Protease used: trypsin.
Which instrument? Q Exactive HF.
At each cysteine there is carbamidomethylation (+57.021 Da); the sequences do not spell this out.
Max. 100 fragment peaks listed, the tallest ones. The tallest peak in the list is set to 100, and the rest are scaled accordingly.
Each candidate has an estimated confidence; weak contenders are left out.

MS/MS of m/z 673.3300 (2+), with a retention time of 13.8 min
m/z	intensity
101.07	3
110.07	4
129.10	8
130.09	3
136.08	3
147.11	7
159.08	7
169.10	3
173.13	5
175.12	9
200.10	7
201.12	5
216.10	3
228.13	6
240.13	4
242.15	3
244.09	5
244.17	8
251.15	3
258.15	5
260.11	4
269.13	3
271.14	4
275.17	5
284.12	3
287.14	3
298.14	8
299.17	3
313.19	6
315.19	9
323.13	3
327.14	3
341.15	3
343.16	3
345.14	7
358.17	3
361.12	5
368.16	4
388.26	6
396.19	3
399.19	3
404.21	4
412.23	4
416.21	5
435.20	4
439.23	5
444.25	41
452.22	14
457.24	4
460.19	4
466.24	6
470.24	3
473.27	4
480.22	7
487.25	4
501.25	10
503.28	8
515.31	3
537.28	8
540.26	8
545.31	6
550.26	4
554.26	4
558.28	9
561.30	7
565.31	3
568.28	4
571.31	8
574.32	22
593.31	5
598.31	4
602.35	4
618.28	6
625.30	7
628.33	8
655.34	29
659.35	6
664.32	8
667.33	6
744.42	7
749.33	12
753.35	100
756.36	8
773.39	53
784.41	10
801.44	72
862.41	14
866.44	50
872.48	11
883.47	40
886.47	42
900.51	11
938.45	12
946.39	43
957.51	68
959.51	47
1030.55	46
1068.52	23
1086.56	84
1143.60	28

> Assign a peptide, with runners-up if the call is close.
- LDNHISEASGFR: 0.98

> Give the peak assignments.
y1	175.12
y4	466.24
y5	537.28
y7	753.35
y8	866.44
b3	343.16
b4	480.22
b5	593.31
b7-H2O++	396.19
b8-H2O	862.41
a2	201.12
a4	452.22
a5	565.31
immonium H	110.07
Looks chimeric with: IAQASAQVADLQK (2+, m/z 671.87): y1 147.11, y2 275.17, b3 313.19, y3 388.26, y4 503.28, y5 574.32, y7 801.44, y8 872.48, y9 959.51, y10 1030.55